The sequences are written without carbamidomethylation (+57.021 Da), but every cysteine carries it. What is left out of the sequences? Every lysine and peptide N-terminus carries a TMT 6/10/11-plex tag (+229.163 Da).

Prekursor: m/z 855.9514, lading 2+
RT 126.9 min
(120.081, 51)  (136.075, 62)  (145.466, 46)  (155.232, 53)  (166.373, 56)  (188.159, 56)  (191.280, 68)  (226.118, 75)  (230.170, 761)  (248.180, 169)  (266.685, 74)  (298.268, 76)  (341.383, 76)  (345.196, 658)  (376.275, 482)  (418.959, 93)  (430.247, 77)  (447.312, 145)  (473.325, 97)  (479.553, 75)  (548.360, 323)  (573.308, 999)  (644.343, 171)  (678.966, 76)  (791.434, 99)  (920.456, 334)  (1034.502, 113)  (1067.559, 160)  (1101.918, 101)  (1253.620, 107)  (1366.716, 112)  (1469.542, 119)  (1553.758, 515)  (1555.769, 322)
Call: DLDAFENETAK (confidence 0.99)
Mods: only the fixed ones
Mass error: +0.3 ppm
Intensity explained: 65%
Cleavages seen: 9 of 10
From protein: Chromodomain-helicase-DNA-binding protein 1-like (CHD1L, Q86WJ1)
Neutral mass: 1709.888 Da
Ions assigned: 573.31 b(3), 230.17 whole tag, 345.20 b(1), 376.28 y(1), 920.46 b(6), 548.36 y(3), 644.34 b(4), 1067.56 y(7), 447.31 y(2), 1034.50 b(7), 1366.72 y(10), 1253.62 y(9), 120.08 immonium F

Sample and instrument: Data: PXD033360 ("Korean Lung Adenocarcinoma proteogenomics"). Sample source (organism): Homo sapiens. Experimental condition: material: lung tissue; clinical group: never-smoker lung adenocarcinoma without EGFR or ALK alteration; extract: tryptic peptides, high-pH reversed-phase fraction, global proteome; fraction: 12. Cleavage enzyme: trypsin. Instrument: Q Exactive (fragmentation by HCD).